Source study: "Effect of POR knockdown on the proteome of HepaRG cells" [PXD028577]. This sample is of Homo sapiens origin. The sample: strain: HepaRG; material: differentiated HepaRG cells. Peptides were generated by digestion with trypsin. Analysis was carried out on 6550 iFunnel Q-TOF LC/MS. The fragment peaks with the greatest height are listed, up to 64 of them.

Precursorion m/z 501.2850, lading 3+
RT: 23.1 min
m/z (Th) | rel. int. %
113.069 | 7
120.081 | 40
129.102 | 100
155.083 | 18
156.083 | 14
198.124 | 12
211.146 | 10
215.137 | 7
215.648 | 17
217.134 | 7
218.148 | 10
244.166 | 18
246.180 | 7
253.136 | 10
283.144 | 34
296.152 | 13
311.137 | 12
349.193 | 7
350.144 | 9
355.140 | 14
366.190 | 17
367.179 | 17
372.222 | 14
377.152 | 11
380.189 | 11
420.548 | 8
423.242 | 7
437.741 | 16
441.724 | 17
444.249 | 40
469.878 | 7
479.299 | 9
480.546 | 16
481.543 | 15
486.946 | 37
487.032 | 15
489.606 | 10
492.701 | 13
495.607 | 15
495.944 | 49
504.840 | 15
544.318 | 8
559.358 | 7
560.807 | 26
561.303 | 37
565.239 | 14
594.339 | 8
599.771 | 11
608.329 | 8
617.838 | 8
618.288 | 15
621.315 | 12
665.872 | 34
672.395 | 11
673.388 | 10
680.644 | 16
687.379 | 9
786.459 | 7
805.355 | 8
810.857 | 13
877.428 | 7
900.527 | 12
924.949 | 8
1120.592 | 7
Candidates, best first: not identified
Neutral mass: 1500.833 Da